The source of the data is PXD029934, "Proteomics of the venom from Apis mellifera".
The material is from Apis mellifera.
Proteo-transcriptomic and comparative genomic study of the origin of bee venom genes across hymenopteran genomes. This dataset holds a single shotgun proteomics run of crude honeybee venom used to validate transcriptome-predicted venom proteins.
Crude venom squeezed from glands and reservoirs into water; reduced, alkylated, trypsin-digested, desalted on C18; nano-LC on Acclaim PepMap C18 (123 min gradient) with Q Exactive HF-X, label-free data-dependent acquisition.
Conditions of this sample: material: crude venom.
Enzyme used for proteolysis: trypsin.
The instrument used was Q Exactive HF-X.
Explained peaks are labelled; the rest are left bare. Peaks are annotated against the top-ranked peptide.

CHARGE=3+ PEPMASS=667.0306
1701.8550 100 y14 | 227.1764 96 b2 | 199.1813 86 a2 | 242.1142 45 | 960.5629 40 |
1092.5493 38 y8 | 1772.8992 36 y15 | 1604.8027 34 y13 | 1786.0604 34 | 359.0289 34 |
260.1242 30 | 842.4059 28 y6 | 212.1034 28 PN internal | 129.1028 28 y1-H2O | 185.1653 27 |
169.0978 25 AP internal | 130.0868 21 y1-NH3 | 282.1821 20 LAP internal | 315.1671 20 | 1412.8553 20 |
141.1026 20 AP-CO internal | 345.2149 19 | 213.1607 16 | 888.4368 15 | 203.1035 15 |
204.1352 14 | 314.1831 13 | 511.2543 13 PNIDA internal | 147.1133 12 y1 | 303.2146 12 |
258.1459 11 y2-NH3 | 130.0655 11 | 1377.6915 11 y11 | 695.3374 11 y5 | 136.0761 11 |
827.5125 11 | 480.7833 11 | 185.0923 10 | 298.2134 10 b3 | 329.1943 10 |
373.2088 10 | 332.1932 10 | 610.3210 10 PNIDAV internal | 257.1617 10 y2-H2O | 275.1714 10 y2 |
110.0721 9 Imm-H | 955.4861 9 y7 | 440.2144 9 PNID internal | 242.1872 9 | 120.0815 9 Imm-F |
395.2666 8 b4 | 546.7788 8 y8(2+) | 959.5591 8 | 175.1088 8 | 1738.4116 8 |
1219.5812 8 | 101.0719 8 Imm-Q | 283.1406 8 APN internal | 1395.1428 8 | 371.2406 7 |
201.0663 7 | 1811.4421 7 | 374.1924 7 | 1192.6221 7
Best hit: LLAPNIDAVHLFTFD(cam)QK (0.70)
Measured neutral mass: 1998.070 Da